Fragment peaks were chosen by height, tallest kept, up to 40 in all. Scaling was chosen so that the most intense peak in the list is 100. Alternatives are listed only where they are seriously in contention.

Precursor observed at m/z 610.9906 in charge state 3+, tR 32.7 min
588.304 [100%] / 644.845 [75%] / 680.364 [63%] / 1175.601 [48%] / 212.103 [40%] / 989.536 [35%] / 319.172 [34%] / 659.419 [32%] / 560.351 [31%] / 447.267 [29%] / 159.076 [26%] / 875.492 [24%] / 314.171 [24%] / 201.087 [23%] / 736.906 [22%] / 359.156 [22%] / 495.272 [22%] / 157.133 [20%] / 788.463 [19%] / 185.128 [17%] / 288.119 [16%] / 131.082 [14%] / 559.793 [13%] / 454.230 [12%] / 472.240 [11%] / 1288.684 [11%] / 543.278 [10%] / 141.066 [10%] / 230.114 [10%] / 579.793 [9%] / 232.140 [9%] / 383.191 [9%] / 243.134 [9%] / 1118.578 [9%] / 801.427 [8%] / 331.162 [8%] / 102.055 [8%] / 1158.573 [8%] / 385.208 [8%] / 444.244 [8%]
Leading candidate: ASAELALGENSEVLKSGR - confident
Modified residues: none
Calculated monoisotopic mass: 1829.9483 Da
Backbone bonds with an ion: 15 of 17
Protein match: Aspartate aminotransferase, mitochondrial (GOT2, P00505)
Organism: Homo sapiens
Assigned peaks: 102.055 = E immonium, 131.082 = a2, 141.066 = b2-H2O, 157.133 = internal LA-CO, 159.076 = b2, 185.128 = internal LA, 201.087 = internal AE, 212.103 = b3-H2O, 230.114 = b3, 232.140 = y2, 243.134 = internal EL, 288.119 = internal SAE, 314.171 = internal AEL, 319.172 = y3, 331.162 = a4, 359.156 = b4, 385.208 = internal AELA, 444.244 = a5, 447.267 = y4, 454.230 = b5-H2O, 472.240 = b5, 495.272 = y9 2+, 543.278 = b6, 559.793 = y10 2+, 560.351 = y5, 579.793 = y11-NH3 2+, 588.304 = y11 2+, 644.845 = y12 2+, 659.419 = y6, 680.364 = y13 2+, 736.906 = y14 2+, 788.463 = y7, 801.427 = y15 2+, 875.492 = y8, 989.536 = y9, 1118.578 = y10, 1158.573 = y11-NH3, 1175.601 = y11, 1288.684 = y12

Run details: Biological source: Homo sapiens. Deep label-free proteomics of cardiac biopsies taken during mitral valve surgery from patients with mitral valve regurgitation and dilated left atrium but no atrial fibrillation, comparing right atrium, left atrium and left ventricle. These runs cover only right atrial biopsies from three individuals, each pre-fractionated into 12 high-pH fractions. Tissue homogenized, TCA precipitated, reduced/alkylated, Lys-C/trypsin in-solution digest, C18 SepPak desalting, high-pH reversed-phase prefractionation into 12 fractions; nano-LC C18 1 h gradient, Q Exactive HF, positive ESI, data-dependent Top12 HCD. Conditions of this sample: material: right atrium biopsy; clinical group: mitral valve regurgitation; fraction: 6. Digestion was done with trypsin. Fragmentation used: HCD.